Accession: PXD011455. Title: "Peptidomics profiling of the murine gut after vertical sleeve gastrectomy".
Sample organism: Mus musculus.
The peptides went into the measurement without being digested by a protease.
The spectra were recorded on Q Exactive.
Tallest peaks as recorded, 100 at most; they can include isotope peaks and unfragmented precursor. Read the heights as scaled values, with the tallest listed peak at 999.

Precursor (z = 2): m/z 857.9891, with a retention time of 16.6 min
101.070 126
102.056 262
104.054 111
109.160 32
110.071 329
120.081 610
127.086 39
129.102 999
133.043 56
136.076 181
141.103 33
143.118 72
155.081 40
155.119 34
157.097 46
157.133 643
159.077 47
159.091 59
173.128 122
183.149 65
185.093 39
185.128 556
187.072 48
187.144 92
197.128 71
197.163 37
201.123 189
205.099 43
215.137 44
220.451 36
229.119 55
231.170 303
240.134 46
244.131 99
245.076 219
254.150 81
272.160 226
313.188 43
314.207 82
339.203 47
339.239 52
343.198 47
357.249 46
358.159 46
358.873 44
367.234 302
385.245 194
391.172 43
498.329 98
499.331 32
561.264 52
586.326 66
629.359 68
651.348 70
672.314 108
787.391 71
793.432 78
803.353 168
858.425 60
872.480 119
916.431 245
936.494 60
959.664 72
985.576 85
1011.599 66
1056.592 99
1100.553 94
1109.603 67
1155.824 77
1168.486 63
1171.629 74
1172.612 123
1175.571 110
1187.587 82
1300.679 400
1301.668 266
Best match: AISILMKDLADELALV
ID confidence: confident, 99%
Molecular formula: C77H135N17O24S; Calculated mass: 1713.9587 Da; Mass error: +2.9 ppm; Share of listed intensity explained: 39%; Source protein: L-lactate dehydrogenase A chain (Ldha, P06151); Residues: 36-51; Precursor neutral mass: 1713.964 Da; Stretches of unproven order: A1-I2, K7-D8, L13-A14, L15-V16
Annotated peaks:
- a_2, 157.13
- b_2, 185.13
- b_12, 1300.68
- y_2, 231.17
- b_4-H2O, 367.23
- immonium E, 102.06
- b_3, 272.16
- b_4, 385.25
- b_8, 872.48
- immonium M, 104.05
- b_10, 1056.59
- b_5, 498.33
- b_9, 985.58
- int ISI, 314.21
- b_3-H2O, 254.15
- b_11, 1171.63
- b_6, 629.36
- b_11++, 586.33
- int DEL, 358.16
- a_4, 357.25
- b_5 iso1, 499.33